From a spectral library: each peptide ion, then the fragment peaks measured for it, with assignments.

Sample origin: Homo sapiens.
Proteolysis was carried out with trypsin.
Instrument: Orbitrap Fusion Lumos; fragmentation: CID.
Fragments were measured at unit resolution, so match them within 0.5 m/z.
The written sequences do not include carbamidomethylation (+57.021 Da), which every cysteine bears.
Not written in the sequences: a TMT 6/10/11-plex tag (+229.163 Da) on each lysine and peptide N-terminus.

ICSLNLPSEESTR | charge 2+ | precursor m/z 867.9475
315.30 : 4 <a1+>,
343.28 : 21 <b1+>,
363.29 : 15 <y3+>,
443.08 : 5,
492.23 : 13 <y4+>,
503.26 : 12 <b2+>,
549.37 : 7,
550.25 : 8,
562.38 : 5 <a3+>,
572.08 : 5,
590.24 : 22 <b3+>,
621.11 : 6,
675.36 : 8 <a4+>,
703.44 : 20 <b4+>,
708.38 : 6 <y6+>,
745.42 : 6,
787.32 : 6 <y7-H2O+>,
788.24 : 16,
789.43 : 11,
805.37 : 79 <y7+>,
806.32 : 10 <y7+ iso1>,
810.93 : 6,
814.28 : 5,
817.44 : 74 <b5+>,
818.42 : 8 <b5+ iso1>,
820.75 : 6,
822.16 : 11,
824.45 : 10,
828.53 : 6,
832.02 : 5,
836.11 : 6,
840.76 : 5,
844.58 : 7,
846.06 : 27,
846.79 : 5,
849.83 : 10,
850.54 : 15,
853.00 : 12,
859.04 : 39 <precursor-H2O++>,
886.64 : 6,
902.53 : 11 <a6+>,
905.28 : 4,
918.51 : 19 <y8+>,
930.55 : 100 <b6+>,
1015.49 : 7 <y9-NH3+>,
1032.50 : 31 <y9+>,
1114.68 : 5 <b8+>,
1145.52 : 23 <y10+>,
1185.64 : 9,
1186.66 : 16,
1232.66 : 30 <y11+>,
1243.64 : 22 <b9+>,
1244.36 : 5,
1372.77 : 23 <b10+>,
1374.66 : 5 <y12-H2O+>,
1375.58 : 9 <y12-NH3+>,
1392.65 : 71 <y12+>,
1393.65 : 8 <y12+ iso1>,
1505.82 : 14,
1560.59 : 7,
1576.80 : 10,
1577.70 : 24,
1578.78 : 27,
1580.70 : 23
Confidence in the match: 0.99